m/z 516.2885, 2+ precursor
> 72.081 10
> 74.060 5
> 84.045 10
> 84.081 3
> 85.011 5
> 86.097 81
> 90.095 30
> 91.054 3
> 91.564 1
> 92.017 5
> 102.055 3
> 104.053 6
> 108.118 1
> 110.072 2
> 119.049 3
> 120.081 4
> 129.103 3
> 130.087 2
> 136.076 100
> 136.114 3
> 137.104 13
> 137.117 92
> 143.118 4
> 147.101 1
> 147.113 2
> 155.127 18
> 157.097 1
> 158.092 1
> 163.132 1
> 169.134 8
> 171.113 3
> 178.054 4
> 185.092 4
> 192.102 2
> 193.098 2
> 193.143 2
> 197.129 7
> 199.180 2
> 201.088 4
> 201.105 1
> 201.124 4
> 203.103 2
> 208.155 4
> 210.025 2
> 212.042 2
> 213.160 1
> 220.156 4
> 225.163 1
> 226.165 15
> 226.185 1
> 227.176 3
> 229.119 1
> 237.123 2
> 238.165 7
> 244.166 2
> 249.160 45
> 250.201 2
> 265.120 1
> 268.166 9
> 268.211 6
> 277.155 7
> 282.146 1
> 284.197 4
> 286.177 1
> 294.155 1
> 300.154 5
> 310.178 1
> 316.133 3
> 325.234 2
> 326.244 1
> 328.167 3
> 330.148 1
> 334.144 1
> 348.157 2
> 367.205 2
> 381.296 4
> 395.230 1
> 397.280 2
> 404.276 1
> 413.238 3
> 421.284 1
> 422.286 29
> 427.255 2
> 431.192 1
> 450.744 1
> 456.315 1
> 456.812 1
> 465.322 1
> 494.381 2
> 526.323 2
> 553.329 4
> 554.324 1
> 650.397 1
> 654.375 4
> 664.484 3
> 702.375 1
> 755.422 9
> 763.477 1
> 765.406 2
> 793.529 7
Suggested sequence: LYTTMPVAK(+8.01)
Match confidence: 0.99
Other candidates: n/a
Monoisotopic mass: 1030.5613 Da
Error: +1.2 ppm
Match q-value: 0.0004
From protein: Eukaryotic translation initiation factor 3 subunit L (EIF3L, Q9Y262)
Residues: 466-474
Organism: Homo sapiens
Order not fixed by the main ion series: L1-Y2
Labelled peaks: {"y1": 155.127, "y2": 226.165, "y3": 325.234, "y4": 422.286, "y5": 553.329, "y6": 654.375, "y7": 755.422, "b2": 277.155, "y1-H2O": 137.117, "y2-H2O": 208.155, "y4-H2O": 404.276, "y8-H2O 2+": 450.744, "a2": 249.160, "internal VA-CO": 143.118, "internal PV-CO": 169.134, "internal VA": 171.113, "internal TT-H2O": 185.092, "internal PV": 197.129, "internal TT": 203.103, "internal YT-CO": 237.123, "internal YT": 265.120, "internal PVA": 268.166, "internal TTM-H2O": 316.133, "internal MPV": 328.167, "internal TMP": 330.148, "internal TTM": 334.144, "V immonium": 72.081, "T immonium": 74.060, "L/I immonium": 86.097, "M immonium": 104.053, "Y immonium": 136.076}

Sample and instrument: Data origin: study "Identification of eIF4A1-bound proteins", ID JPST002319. Species sampled: Homo sapiens. Experimental condition: strain: HEK293; material: cells; extract: streptavidin pulldown; silac mix: light naive cells vs heavy SBP-tagged eIF4A1-expressing cells. Enzymatic digestion was performed using trypsin. Analysis was carried out on Q Exactive.